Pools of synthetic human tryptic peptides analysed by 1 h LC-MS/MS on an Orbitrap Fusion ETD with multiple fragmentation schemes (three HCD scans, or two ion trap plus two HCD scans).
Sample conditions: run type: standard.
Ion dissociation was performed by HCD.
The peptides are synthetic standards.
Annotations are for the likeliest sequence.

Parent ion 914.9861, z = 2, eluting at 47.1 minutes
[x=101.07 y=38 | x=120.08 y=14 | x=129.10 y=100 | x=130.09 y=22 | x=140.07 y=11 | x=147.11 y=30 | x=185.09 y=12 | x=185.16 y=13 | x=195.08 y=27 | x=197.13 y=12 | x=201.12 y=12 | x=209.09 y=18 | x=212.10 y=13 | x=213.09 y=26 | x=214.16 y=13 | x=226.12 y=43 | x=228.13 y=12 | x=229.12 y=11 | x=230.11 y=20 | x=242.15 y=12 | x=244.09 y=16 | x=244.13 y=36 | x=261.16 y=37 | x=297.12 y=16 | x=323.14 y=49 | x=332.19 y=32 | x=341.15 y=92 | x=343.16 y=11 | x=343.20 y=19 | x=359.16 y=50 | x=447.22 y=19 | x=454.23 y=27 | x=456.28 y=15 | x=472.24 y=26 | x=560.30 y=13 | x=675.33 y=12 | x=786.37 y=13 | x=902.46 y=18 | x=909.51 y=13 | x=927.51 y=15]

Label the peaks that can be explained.
y1 +K at 147.11, y2 +N at 261.16, y3 +A at 332.19, y4 +D at 447.22, y5 +L at 560.30, y6 +D at 675.33, y8 +VQ at 902.46, b3 +ETQ at 359.16, b4 +L at 472.24, b8 at 927.51, y1-H2O at 129.10, y1-NH3 at 130.09, y2-NH3 at 244.13, y7-NH3 at 786.37, b2-H2O at 213.09, b3-H2O at 341.15, b4-H2O at 454.23, b8-H2O at 909.51, internal-DL-CO at 201.12, internal-TQ-H2O at 212.10, internal-QL-CO at 214.16, internal-VQ at 228.13, internal-DL at 229.12, internal-TQ at 230.11, internal-QL at 242.15, internal-QD at 244.09, internal-VQD at 343.16, internal-TQL at 343.20, internal-LVDK at 456.28, Imm-Q at 101.07

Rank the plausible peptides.
  ETQLVDKIVQDLDANK [0.99]